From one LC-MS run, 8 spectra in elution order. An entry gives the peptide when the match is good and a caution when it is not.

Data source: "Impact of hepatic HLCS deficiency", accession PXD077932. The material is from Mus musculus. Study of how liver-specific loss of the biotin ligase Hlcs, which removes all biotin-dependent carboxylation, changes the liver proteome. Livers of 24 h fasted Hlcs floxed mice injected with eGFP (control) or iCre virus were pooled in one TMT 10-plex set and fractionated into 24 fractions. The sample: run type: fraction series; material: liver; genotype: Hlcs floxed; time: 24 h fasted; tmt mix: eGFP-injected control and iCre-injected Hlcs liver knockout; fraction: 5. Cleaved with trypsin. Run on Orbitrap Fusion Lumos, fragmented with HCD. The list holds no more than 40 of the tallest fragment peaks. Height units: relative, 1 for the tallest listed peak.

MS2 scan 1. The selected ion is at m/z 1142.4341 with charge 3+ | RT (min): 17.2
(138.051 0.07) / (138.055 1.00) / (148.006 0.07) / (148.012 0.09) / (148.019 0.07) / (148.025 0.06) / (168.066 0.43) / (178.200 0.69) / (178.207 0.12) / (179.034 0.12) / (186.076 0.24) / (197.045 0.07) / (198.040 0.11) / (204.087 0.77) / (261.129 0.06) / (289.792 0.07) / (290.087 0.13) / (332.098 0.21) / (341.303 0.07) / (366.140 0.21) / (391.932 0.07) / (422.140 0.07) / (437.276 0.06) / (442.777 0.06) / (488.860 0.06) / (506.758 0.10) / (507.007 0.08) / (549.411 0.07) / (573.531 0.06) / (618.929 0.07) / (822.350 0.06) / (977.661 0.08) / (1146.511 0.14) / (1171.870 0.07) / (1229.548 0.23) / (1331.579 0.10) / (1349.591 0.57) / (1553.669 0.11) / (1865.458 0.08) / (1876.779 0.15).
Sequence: none found

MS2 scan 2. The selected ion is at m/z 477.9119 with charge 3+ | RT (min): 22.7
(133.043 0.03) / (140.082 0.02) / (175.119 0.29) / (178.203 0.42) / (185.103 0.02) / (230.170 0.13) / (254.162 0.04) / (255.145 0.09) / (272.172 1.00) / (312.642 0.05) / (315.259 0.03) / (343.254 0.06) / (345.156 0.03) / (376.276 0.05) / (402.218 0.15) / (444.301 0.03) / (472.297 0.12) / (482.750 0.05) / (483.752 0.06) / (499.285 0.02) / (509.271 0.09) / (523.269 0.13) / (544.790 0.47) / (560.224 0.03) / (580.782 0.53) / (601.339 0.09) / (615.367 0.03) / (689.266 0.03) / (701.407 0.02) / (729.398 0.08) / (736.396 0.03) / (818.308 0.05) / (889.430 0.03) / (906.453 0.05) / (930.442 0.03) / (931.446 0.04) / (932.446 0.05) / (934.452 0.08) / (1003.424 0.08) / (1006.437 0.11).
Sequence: [TMT6plex]-LEEQC[Carbamidomethyl]RDPR
Certainty: 98%
Other possibilities: none close
Modifications: a TMT 6/10/11-plex tag on the N-terminus and carbamidomethylation on C5
Elemental formula: C55[13C]4H99N18[15N]O20S
Protein match: E3 ubiquitin-protein ligase CBL-C (Cblc, Q80XL1)
Residues: 28-36
Species: Mus musculus
Ions assigned: y1 (175.119) | y2 (272.172) | b1 (343.254) | b2 (472.297) | b3 (601.339) | b4 (729.398) | b5 (889.430) | b6^2 (523.269) | b7^2 (580.782) | y2-H2O (254.162) | y2-NH3 (255.145) | a1 (315.259) | a2 (444.301) | a4 (701.407) | int QC[Carbamidomethyl]RD (560.224) | immonium C(cam) (133.043) | intact tag (230.170)

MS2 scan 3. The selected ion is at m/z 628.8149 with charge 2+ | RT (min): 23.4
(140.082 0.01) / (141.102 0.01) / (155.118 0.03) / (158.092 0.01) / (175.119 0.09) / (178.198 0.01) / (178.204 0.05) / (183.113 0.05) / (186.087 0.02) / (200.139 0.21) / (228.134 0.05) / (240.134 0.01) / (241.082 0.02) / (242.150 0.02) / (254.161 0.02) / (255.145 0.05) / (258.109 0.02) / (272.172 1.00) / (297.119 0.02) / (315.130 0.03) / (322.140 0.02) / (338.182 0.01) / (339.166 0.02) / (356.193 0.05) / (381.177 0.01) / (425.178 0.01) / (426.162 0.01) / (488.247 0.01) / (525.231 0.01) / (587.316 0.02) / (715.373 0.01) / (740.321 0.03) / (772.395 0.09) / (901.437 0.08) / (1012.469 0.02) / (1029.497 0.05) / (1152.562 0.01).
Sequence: no peptide assigned

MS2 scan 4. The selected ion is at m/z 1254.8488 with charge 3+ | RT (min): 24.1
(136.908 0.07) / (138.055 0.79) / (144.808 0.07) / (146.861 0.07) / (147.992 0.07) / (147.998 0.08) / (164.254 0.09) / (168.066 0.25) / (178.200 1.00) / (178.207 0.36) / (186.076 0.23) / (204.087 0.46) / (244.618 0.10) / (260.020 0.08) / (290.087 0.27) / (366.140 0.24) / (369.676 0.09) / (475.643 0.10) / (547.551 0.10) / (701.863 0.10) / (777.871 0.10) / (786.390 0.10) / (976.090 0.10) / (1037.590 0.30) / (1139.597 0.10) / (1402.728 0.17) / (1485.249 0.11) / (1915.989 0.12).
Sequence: no peptide assigned

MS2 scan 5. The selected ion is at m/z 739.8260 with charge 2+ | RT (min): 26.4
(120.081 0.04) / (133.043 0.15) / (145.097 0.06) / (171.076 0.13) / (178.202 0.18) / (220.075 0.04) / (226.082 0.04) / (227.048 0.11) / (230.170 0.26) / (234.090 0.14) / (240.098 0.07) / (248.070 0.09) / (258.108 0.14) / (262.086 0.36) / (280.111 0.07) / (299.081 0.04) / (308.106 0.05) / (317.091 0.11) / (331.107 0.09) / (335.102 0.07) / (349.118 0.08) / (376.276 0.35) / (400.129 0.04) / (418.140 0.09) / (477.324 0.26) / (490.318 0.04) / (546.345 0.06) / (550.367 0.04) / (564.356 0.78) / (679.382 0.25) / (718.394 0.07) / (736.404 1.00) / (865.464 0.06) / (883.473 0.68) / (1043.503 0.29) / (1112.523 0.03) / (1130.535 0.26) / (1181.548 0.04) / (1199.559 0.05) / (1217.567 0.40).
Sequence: no confident match

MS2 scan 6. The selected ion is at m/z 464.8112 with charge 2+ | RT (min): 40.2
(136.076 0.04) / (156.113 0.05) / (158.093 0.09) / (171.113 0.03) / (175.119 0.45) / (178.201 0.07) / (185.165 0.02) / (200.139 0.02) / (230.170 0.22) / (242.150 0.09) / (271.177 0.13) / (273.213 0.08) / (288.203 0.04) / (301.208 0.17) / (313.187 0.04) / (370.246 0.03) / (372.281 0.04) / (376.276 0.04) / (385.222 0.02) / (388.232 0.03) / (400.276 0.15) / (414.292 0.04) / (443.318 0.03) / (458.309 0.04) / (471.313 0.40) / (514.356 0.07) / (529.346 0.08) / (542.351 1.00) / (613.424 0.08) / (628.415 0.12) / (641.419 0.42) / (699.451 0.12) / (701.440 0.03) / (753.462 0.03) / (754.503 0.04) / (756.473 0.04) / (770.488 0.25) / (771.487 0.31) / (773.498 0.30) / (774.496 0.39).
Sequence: [TMT6plex]-AAVAVLR
Certainty: 45%
Other possibilities: [TMT6plex]-AVAAVLR, 25%; something unlisted, 30%
The peaks leave doubt about the order of one residue pair.
Ions assigned for the leading candidate: y1 (175.119) | y2 (288.203) | y4 (458.309) | y6 (628.415) | b1 (301.208) | b3 (471.313) | b4 (542.351) | b5 (641.419) | b6 (754.503) | y1-NH3 (158.093) | y2-NH3 (271.177) | y3-NH3 (370.246) | a1 (273.213) | a3 (443.318) | a4 (514.356) | a5 (613.424) | int AV (171.113) | int AVA (242.150) | intact tag (230.170)

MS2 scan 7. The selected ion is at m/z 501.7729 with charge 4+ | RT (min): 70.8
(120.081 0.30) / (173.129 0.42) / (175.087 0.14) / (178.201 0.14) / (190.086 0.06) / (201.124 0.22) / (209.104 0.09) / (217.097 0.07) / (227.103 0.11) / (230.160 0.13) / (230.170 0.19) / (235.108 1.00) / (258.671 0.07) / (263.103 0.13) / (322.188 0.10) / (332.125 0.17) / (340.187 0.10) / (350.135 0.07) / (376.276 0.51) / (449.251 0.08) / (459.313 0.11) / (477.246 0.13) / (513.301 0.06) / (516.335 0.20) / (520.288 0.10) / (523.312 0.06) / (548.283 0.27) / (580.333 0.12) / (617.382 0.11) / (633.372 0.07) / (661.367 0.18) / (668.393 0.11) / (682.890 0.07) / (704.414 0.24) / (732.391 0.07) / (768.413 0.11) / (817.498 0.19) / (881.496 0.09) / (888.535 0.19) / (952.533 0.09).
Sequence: none found

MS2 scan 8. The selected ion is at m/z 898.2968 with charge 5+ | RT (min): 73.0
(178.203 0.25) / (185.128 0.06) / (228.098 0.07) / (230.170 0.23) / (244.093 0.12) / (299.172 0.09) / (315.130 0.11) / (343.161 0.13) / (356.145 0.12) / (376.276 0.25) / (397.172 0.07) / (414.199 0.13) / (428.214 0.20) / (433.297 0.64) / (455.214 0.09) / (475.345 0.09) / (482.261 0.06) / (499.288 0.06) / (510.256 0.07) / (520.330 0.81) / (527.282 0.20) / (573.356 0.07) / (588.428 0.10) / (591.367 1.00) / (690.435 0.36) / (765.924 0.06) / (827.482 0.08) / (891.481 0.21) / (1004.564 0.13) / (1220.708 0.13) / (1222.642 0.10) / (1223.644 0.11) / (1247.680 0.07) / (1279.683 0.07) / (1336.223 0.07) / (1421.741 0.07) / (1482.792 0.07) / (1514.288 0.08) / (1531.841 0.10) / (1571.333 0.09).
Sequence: no confident match